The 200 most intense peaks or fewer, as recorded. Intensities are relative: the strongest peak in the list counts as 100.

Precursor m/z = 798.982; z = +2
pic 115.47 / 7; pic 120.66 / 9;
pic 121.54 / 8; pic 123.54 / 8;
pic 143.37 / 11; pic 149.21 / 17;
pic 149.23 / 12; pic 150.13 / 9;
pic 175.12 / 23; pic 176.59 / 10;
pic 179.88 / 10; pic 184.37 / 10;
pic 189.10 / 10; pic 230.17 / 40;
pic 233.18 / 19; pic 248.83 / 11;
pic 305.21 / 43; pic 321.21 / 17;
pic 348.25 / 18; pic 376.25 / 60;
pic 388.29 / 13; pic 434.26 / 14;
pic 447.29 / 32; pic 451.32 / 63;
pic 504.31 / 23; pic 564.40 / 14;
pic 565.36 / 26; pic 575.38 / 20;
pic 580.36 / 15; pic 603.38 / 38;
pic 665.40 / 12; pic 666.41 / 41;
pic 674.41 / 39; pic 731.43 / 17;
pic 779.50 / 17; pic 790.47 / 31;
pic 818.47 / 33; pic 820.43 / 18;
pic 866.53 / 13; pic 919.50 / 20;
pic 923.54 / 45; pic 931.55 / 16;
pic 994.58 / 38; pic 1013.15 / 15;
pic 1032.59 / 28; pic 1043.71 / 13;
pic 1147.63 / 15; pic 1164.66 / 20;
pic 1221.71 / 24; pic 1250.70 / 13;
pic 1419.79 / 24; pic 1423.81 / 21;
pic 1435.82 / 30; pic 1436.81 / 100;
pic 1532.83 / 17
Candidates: {"[TMTpro]-AAGVAGSLTNK[TMTpro]": 0.99}
Intensity explained: 52% | Cleavages seen: 10 of 10 | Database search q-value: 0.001 | Taxon: Mus musculus
Annotated peaks: 451.32 (y1+ +K[TMTpro]), 565.36 (y2+ +N), 666.41 (y3+ +T), 779.50 (y4+ +L), 866.53 (y5+ +S), 923.54 (y6+ +G), 994.58 (y7+ +A), 1221.71 (y10+ +AGV), 376.25 (b1+ +[TMTpro]-A), 447.29 (b2+ +A), 504.31 (b3+ +G), 603.38 (b4+ +V), 674.41 (b5+ +A), 731.43 (b6+ +G), 818.47 (b7+ +S), 931.55 (b8+ +L), 1032.59 (b9+ +T), 348.25 (a1+), 575.38 (a4+), 790.47 (prec-NH3++), 305.21 (intact tag)

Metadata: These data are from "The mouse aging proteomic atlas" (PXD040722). Biological source: Mus musculus. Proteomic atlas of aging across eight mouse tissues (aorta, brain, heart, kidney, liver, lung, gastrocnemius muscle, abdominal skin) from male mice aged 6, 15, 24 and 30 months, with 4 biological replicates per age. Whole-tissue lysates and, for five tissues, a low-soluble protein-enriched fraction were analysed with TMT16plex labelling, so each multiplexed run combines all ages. Experimental condition: strain: C57BL/6J; genotype: wild type; mixed in run: ages 6, 15, 24 and 30 months. The protease here was trypsin. The peptides were measured on Orbitrap Fusion Lumos.